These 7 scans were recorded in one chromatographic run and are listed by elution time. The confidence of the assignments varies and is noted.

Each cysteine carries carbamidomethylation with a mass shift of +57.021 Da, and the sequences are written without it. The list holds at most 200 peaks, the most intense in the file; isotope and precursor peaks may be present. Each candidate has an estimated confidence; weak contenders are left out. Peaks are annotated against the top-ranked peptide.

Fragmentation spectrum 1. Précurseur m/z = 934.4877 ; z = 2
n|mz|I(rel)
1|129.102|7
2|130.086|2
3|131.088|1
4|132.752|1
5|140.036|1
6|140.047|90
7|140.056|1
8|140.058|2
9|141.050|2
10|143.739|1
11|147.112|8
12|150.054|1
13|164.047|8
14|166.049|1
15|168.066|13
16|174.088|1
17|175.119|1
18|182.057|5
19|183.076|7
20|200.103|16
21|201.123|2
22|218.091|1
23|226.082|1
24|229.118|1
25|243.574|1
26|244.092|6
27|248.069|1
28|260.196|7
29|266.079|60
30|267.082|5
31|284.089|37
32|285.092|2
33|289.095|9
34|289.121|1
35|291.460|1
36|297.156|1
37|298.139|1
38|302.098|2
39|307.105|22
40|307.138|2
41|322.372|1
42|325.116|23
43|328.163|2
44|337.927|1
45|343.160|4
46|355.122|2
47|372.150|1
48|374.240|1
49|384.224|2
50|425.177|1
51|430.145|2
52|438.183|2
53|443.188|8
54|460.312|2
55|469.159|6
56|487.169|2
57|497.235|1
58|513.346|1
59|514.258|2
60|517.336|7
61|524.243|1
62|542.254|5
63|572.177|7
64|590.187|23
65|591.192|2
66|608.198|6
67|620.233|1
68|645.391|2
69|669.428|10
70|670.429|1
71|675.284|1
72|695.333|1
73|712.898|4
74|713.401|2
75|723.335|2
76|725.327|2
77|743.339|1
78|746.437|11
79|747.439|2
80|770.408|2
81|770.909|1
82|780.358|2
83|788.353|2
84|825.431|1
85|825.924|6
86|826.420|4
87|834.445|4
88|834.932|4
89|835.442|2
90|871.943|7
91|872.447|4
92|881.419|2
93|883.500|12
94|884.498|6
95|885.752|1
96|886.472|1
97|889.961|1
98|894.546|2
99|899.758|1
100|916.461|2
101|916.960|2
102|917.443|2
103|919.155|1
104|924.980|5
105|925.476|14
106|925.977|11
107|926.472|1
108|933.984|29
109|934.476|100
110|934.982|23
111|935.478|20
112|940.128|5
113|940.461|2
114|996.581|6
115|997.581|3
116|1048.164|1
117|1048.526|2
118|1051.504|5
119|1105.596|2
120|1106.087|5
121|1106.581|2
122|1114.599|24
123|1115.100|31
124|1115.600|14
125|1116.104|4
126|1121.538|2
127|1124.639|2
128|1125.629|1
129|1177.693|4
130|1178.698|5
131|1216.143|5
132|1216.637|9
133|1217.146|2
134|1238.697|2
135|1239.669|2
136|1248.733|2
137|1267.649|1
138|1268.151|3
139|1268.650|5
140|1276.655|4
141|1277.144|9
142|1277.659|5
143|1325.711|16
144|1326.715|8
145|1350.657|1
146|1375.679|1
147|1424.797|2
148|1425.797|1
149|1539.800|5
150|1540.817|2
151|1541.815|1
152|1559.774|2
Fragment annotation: 129.102 is y1-H2O | 130.086 is y1-NH3 | 147.112 is y1 | 183.076 is b2-NH3 | 200.103 is b2 | 260.196 is y2 | 328.163 is b3 | 343.160 is int QDV | 372.150 is int QQD | 425.177 is b4-H2O | 443.188 is b4 | 460.312 is y4 | 514.258 is a5 | 517.336 is y5 | 524.243 is b5-H2O | 542.254 is b5 | 645.391 is y6 | 695.333 is b13-H2O++ | 712.898 is y13++ | 713.401 is y13++ iso1 | 725.327 is b7-H2O | 743.339 is b7 | 746.437 is y7 | 747.439 is y7 iso1 | 770.408 is y14++ | 770.909 is y14++ iso1 | 825.431 is y15-H2O++ | 825.924 is y15-NH3++ | 826.420 is y15-NH3++ iso1 | 834.445 is y15++ | 883.500 is y8 | 884.498 is y8 iso1 | 889.961 is y16-NH3++ | 924.980 is precursor-H2O++ | 925.476 is precursor-NH3++ | 925.977 is precursor-NH3++ iso1 | 926.472 is precursor-NH3++ iso2 | 933.984 is precursor++ | 996.581 is y9 | 997.581 is y9 iso1 | 1121.538 is b10 | 1124.639 is y10 | 1238.697 is y11 | 1325.711 is y12 | 1326.715 is y12 iso1 | 1350.657 is b12 | 1424.797 is y13 | 1425.797 is y13 iso1 | 1539.800 is y14
Sequence: AQQDVSNQLHTQGSLLK selected as M+1
Chance of being right: 99%
Other candidates: none
Monoisotopic mass: 1865.9595 Da
Neutral mass: 1866.961 Da (M+1 peak)

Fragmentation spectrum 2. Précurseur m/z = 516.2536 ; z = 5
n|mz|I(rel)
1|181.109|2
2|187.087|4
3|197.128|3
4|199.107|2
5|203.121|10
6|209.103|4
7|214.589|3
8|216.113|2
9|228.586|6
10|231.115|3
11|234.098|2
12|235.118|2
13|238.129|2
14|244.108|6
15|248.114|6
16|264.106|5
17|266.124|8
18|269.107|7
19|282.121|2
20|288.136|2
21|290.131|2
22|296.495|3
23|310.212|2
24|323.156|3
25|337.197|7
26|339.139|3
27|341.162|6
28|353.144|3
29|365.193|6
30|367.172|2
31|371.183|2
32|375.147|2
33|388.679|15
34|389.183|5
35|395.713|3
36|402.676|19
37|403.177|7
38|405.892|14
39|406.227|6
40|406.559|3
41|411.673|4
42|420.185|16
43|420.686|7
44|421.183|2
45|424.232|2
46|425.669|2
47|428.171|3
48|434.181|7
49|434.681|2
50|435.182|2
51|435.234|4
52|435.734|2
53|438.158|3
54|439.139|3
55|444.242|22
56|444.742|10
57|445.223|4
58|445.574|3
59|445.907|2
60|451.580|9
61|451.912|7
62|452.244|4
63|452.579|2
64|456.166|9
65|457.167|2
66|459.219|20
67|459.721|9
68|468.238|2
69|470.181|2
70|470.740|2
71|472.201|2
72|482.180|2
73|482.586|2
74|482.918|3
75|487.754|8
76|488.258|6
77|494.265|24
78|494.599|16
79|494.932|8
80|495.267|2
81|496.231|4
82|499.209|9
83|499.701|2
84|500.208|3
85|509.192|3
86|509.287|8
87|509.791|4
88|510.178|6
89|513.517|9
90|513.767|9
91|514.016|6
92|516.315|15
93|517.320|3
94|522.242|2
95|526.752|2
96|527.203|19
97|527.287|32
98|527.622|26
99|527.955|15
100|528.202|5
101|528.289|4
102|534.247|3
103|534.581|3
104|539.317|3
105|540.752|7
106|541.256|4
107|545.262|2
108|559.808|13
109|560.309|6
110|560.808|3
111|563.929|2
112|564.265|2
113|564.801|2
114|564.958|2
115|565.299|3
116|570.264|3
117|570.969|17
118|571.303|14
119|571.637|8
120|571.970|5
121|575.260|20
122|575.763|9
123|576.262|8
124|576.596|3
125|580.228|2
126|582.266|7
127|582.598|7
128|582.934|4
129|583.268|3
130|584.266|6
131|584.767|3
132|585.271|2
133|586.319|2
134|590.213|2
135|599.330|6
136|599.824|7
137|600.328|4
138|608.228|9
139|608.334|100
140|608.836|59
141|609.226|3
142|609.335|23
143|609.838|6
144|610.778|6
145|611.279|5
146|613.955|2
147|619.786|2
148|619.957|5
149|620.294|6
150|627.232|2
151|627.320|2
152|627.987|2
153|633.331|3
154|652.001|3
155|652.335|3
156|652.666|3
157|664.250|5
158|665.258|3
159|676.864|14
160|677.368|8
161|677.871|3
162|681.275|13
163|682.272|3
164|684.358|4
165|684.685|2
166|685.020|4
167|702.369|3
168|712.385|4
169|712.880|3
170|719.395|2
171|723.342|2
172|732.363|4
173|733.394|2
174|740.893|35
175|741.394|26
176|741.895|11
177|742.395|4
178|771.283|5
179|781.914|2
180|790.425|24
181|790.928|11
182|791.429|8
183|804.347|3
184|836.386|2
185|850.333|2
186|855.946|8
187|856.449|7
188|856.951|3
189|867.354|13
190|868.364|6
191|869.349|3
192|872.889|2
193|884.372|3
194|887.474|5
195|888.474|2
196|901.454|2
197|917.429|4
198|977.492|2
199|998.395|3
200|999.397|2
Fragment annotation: 181.109 is int HA-CO | 199.107 is int PT | 203.121 is int MV-CO | 209.103 is int HA | 216.113 is int GW-CO | 228.586 is b4++ | 231.115 is int MV | 244.108 is int GW | 264.106 is b5++ | 266.124 is int GAH | 341.162 is int PGW | 365.193 is int VGAH | 367.172 is int GTHA | 405.892 is y11+++ | 406.227 is y11+++ iso1 | 406.559 is y11+++ iso2 | 424.232 is y7++ | 428.171 is a4 | 434.181 is b8++ | 434.681 is b8++ iso1 | 435.182 is b8++ iso2 | 438.158 is b4-H2O | 451.580 is y12+++ | 451.912 is y12+++ iso1 | 452.244 is y12+++ iso2 | 452.579 is y12+++ iso3 | 456.166 is b4 | 457.167 is b4 iso1 | 472.201 is int PGWM | 494.265 is y14+++ | 494.599 is y14+++ iso1 | 494.932 is y14+++ iso2 | 495.267 is y14+++ iso3 | 499.209 is a5 | 499.701 is b9++ | 500.208 is a5 iso1 | 509.192 is b5-H2O | 509.287 is y9++ | 509.791 is y9++ iso1 | 527.203 is b5 | 527.287 is y15+++ | 527.622 is y15+++ iso1 | 527.955 is y15+++ iso2 | 528.289 is y15+++ iso3 | 559.808 is y10++ | 560.309 is y10++ iso1 | 560.808 is y10++ iso2 | 570.969 is y16+++ | 571.303 is y16+++ iso1 | 571.637 is y16+++ iso2 | 571.970 is y16+++ iso3 | 599.330 is y11-H2O++ | 599.824 is y11-NH3++ | 600.328 is y11-NH3++ iso1 | 608.334 is y11++ | 608.836 is y11++ iso1 | 609.335 is y11++ iso2 | 609.838 is y11++ iso3 | 620.294 is b18+++ | 652.001 is y18+++ | 652.335 is y18+++ iso1 | 652.666 is y18+++ iso2 | 676.864 is y12++ | 677.368 is y12++ iso1 | 677.871 is y12++ iso2 | 681.275 is b7 | 684.358 is y19+++ | 702.369 is y6-NH3 | 712.385 is y13++ | 712.880 is y13++ iso1 | 719.395 is y6 | 732.363 is y14-NH3++ | 740.893 is y14++ | 741.394 is y14++ iso1 | 741.895 is y14++ iso2 | 742.395 is y14++ iso3 | 781.914 is y15-NH3++ | 790.425 is y15++ | 790.928 is y15++ iso1 | 791.429 is y15++ iso2 | 855.946 is y16++ | 856.449 is y16++ iso1 | 856.951 is y16++ iso2 | 867.354 is b8 | 868.364 is b8 iso1 | 901.454 is y8-NH3 | 977.492 is y18++ | 998.395 is b9 | 999.397 is b9 iso1
Sequence: CGTHAPGWMVGAHPTVAQGMVT[+27.9949]RK
Chance of being right: 45%
Other candidates: CGTHAPGWMVGAHPTVAQGMVTRK[+27.9949], probability 25%; CGTHAPGWMVGAHPT[+27.9949]VAQGMVTRK, probability 10%
Neutral mass: 2576.232 Da

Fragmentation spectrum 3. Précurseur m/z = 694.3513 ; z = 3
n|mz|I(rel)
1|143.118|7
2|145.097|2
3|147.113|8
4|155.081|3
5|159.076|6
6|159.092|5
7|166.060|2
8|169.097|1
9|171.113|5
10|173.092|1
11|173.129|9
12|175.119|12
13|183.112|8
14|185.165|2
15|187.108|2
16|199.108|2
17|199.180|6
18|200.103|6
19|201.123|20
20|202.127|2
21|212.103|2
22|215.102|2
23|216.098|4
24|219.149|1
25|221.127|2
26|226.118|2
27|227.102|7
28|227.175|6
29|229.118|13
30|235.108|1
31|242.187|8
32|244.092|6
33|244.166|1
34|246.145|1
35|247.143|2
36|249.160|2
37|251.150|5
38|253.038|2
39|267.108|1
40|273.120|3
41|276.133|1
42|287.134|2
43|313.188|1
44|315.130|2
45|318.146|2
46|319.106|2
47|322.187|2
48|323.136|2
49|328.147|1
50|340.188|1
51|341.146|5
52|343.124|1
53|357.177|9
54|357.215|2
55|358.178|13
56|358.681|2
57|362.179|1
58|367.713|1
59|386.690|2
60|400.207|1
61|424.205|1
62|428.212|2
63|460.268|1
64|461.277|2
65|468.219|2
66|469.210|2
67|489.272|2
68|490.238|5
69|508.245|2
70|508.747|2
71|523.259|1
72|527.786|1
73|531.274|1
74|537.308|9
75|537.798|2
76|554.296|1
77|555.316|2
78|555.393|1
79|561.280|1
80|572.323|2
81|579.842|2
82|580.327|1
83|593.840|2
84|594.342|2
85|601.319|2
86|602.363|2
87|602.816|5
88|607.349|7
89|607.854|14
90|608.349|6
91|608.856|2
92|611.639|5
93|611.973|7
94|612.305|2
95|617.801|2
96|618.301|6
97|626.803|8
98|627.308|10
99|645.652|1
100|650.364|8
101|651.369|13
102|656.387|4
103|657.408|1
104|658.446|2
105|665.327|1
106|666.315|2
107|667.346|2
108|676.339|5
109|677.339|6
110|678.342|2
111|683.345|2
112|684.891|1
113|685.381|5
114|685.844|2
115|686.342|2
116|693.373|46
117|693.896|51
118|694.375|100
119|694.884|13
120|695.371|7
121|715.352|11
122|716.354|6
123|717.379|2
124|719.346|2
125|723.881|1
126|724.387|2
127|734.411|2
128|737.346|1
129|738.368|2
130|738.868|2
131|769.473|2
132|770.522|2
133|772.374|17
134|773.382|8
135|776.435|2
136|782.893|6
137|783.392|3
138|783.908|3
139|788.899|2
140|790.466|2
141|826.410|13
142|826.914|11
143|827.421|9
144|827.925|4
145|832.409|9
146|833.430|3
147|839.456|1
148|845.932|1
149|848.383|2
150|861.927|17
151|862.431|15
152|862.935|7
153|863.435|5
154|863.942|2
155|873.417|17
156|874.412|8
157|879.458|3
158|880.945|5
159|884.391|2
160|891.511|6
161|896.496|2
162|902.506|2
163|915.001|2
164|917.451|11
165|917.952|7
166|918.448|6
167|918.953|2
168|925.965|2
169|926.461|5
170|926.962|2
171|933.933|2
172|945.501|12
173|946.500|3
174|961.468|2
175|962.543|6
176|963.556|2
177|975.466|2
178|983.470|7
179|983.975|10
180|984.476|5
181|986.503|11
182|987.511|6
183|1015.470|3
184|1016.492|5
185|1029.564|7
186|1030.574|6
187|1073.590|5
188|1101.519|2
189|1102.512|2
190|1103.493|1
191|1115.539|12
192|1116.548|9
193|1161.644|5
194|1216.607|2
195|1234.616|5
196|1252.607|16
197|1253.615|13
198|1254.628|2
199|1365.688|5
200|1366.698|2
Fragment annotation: 155.081 is int GP | 159.076 is int AS | 159.092 is immonium W | 175.119 is y1 | 200.103 is int QA | 201.123 is a2 | 202.127 is a2 iso1 | 212.103 is int GPG | 216.098 is int DQ-CO | 226.118 is int PGA | 229.118 is b2 | 244.092 is int DQ | 251.150 is int IH | 267.108 is int HE | 287.134 is y2-NH3 | 313.188 is int AQI | 315.130 is int DQA | 357.177 is b3 | 358.178 is y6++ | 358.681 is y6++ iso1 | 386.690 is y7++ | 428.212 is b4 | 490.238 is y3 | 561.280 is y4 | 617.801 is y11-H2O++ | 618.301 is y5 | 626.803 is y11++ | 627.308 is y11++ iso1 | 683.345 is y12++ | 715.352 is y6 | 716.354 is y6 iso1 | 738.368 is y13-H2O++ | 738.868 is y13-H2O++ iso1 | 772.374 is y7 | 773.382 is y7 iso1 | 782.893 is y14++ | 783.392 is y14++ iso1 | 826.410 is y15++ | 826.914 is y15++ iso1 | 827.421 is y15++ iso2 | 827.925 is y15++ iso3 | 861.927 is y16++ | 862.431 is y16++ iso1 | 862.935 is y16++ iso2 | 863.435 is y16++ iso3 | 873.417 is y8 | 917.451 is y17-NH3++ | 917.952 is y17-NH3++ iso1 | 918.448 is y17-NH3++ iso2 | 918.953 is y17-NH3++ iso3 | 925.965 is y17++ | 926.461 is y17++ iso1 | 926.962 is y17++ iso2 | 983.470 is y18++ | 983.975 is y18++ iso1 | 984.476 is y18++ iso2 | 986.503 is y9 | 987.511 is y9 iso1 | 1115.539 is y10 | 1116.548 is y10 iso1 | 1252.607 is y11 | 1253.615 is y11 iso1 | 1254.628 is y11 iso2 | 1365.688 is y12 | 1366.698 is y12 iso1
Sequence: LDQASAQIHELTGPGAWER selected as M+2
Chance of being right: 99%
Other candidates: none
Monoisotopic mass: 2078.0181 Da
Neutral mass: 2080.032 Da (M+2 peak)

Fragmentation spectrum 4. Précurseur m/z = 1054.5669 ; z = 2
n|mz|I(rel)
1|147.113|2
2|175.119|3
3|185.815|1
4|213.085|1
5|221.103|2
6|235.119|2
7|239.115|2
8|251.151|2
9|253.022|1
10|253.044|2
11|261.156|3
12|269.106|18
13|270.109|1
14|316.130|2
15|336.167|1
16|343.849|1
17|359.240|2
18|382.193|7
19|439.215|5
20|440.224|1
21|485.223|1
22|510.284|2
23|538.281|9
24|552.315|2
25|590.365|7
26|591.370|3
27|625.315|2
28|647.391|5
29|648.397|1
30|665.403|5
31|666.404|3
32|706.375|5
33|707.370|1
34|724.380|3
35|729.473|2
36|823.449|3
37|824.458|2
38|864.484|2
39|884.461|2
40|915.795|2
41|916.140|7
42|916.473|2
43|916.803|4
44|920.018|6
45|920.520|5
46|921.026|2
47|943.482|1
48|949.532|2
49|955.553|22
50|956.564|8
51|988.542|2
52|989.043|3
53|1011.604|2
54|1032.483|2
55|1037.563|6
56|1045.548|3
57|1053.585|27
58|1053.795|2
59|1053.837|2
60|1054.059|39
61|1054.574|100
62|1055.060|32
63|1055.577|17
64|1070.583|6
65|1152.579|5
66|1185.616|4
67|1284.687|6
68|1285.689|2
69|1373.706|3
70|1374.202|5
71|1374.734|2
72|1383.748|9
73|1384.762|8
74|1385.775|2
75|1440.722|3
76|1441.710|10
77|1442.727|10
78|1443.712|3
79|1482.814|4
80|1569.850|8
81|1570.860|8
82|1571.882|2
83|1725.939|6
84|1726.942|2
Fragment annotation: 175.119 is y1 | 213.085 is int DP | 251.151 is int HL | 269.106 is b2 | 270.109 is b2 iso1 | 359.240 is y3 | 382.193 is b3 | 439.215 is b4 | 510.284 is a5 | 538.281 is b5 | 625.315 is b6 | 706.375 is b7-H2O | 724.380 is b7 | 729.473 is y6 | 823.449 is b8 | 824.458 is b8 iso1 | 920.018 is y17++ | 920.520 is y17++ iso1 | 921.026 is y17++ iso2 | 955.553 is y8 | 956.564 is y8 iso1 | 988.542 is y18++ | 989.043 is y18++ iso1 | 1045.548 is precursor-NH3++ | 1054.059 is precursor++ | 1070.583 is y9 | 1152.579 is b11 | 1185.616 is y10 | 1284.687 is y11 | 1285.689 is y11 iso1 | 1383.748 is y12 | 1384.762 is y12 iso1 | 1385.775 is y12 iso2 | 1482.814 is y13 | 1569.850 is y14 | 1570.860 is y14 iso1 | 1725.939 is y16 | 1726.942 is y16 iso1
Sequence: MHLGVSVVVDDPEKLEAIR selected as M+1
Chance of being right: 99%
Other candidates: none
Monoisotopic mass: 2106.1143 Da
Neutral mass: 2107.119 Da (M+1 peak)

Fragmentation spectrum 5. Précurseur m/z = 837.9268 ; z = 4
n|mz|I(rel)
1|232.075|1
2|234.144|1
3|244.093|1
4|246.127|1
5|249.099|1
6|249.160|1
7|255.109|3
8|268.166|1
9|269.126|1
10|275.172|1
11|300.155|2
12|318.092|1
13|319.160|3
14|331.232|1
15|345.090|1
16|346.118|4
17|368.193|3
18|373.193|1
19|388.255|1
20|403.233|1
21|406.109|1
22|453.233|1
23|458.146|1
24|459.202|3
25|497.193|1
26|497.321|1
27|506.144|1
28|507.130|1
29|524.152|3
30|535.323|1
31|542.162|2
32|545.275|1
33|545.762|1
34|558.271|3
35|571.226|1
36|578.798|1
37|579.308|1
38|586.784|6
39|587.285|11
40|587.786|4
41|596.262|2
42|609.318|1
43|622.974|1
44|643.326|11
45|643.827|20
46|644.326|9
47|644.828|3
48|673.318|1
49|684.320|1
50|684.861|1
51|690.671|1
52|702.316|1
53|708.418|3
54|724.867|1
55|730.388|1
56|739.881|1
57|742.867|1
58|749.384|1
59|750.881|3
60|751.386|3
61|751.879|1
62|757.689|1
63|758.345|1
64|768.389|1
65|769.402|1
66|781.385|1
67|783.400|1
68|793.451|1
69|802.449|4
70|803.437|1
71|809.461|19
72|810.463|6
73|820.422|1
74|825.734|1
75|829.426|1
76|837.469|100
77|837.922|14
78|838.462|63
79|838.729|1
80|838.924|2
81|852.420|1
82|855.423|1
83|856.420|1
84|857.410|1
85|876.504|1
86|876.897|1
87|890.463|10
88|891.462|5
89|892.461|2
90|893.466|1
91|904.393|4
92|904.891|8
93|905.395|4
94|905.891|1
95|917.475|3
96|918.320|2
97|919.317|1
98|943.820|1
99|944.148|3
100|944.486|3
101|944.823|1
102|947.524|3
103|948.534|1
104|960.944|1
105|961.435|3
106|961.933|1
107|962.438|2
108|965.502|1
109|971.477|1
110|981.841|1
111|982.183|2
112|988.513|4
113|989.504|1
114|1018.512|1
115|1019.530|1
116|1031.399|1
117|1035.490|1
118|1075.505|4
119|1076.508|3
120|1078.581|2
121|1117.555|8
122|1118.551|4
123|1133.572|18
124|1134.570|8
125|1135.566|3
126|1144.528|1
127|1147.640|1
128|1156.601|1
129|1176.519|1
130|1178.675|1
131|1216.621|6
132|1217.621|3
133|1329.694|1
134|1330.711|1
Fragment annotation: 249.099 is b2-NH3 | 268.166 is y4++ | 275.172 is y2 | 388.255 is y3 | 535.323 is y4 | 684.861 is b12-H2O++ | 690.671 is b19+++ | 750.881 is b13++ | 751.386 is b13++ iso1 | 876.504 is y7 | 947.524 is y8 | 948.534 is y8 iso1 | 971.477 is b8-H2O | 1035.490 is b19++ | 1144.528 is b21++ | 1147.640 is y10
Sequence: HQEHKELSVALNNPGATNEMSIANNLFLQK selected as M+1
Chance of being right: 50%
Other candidates: none
Neutral mass: 3347.678 Da (M+1 peak)

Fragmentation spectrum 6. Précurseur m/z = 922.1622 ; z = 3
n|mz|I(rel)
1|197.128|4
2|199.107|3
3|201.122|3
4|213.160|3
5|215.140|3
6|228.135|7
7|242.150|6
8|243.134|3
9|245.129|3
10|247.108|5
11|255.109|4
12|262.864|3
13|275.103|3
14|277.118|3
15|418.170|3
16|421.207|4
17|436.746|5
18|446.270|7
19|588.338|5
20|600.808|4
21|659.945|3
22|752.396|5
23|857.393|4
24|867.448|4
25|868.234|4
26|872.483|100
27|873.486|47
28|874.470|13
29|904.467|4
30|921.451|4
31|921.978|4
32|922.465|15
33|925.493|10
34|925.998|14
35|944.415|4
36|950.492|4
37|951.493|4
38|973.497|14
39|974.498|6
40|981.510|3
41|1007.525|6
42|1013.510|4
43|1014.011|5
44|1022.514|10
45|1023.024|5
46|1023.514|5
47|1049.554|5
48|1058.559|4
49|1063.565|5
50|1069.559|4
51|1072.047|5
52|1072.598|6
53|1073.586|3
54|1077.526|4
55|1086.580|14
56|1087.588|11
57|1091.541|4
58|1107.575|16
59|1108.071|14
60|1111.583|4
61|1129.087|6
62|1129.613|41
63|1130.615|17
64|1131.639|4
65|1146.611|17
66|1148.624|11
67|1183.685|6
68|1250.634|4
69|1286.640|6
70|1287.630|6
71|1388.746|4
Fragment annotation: 197.128 is int VP | 199.107 is int PT | 201.122 is int IS | 213.160 is int IV | 215.140 is int TI | 228.135 is int NI | 421.207 is b4 | 436.746 is y8++ | 446.270 is y4 | 872.483 is y8 | 873.486 is y8 iso1 | 973.497 is b9 | 974.498 is b9 iso1 | 1069.559 is b10-NH3 | 1072.598 is y10 | 1086.580 is b10 | 1087.588 is b10 iso1 | 1129.613 is y11 | 1130.615 is y11 iso1
Sequence: YGISPENIVLYGQSIGTVPTIDLASR selected as M+1
Chance of being right: 90%
Other candidates: none
Monoisotopic mass: 2762.4491 Da
Neutral mass: 2763.465 Da (M+1 peak)

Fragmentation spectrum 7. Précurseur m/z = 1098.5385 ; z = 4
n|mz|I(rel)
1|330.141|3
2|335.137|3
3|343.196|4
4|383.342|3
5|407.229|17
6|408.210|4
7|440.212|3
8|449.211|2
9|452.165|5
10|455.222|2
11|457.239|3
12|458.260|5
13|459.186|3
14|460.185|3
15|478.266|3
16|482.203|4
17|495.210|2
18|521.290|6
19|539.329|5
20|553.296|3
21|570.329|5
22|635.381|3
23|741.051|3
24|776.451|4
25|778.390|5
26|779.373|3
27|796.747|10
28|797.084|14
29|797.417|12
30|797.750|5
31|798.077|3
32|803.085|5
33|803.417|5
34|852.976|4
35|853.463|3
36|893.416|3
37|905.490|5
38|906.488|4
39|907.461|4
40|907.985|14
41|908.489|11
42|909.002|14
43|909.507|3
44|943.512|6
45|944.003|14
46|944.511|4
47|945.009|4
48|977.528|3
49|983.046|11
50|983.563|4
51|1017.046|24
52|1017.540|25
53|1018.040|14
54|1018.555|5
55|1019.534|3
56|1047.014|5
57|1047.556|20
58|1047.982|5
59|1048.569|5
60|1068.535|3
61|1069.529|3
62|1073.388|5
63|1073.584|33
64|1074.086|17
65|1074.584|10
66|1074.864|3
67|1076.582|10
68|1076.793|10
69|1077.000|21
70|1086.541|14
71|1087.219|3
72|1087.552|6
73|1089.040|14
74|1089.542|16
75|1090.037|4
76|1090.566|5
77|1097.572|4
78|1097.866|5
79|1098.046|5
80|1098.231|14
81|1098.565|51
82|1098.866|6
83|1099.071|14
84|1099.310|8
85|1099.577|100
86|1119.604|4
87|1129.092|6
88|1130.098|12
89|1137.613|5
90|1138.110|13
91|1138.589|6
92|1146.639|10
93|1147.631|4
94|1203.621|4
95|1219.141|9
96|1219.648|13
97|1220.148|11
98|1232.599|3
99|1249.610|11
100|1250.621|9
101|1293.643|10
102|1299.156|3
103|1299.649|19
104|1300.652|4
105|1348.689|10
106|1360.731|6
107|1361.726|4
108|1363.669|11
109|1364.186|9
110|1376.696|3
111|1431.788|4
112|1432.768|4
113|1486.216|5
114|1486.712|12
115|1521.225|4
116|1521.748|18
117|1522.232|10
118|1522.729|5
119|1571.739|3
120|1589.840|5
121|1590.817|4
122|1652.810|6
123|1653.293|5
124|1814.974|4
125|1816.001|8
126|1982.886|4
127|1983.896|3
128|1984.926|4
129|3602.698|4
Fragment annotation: 343.196 is b4 | 407.229 is y3 | 440.212 is b5-NH3 | 457.239 is b5 | 478.266 is y4 | 553.296 is b6-NH3 | 570.329 is b6 | 778.390 is y6 | 893.416 is y7 | 907.985 is y15++ | 908.489 is y15++ iso1 | 943.512 is y16++ | 1017.046 is y17++ | 1017.540 is y17++ iso1 | 1018.040 is y17++ iso2 | 1068.535 is b12-H2O | 1069.529 is b12-H2O iso1 | 1073.584 is y18++ | 1074.086 is y18++ iso1 | 1074.584 is y18++ iso2 | 1086.541 is b12 | 1087.552 is b12 iso1 | 1129.092 is y19-NH3++ | 1137.613 is y19++ | 1138.110 is y19++ iso1 | 1219.141 is y20++ | 1219.648 is y20++ iso1 | 1220.148 is y20++ iso2 | 1232.599 is b13-NH3 | 1249.610 is b13 | 1250.621 is b13 iso1 | 1299.156 is y21++ | 1299.649 is y21++ iso1 | 1348.689 is b14 | 1363.669 is y22++ | 1376.696 is y11 | 1521.225 is y25++ | 1814.974 is y15
Sequence: SGVVNLDSGTGVYVADEECYQLFAPLLDKIIEDYHAPYK selected as M+2
Chance of being right: 98%
Other candidates: none
Monoisotopic mass: 4388.1199 Da
Neutral mass: 4390.125 Da (M+2 peak)

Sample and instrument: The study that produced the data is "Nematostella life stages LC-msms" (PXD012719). Organism(s): Nematostella vectensis. For digestion, trypsin was used. Instrument used: Q Exactive. Fragmentation used: HCD.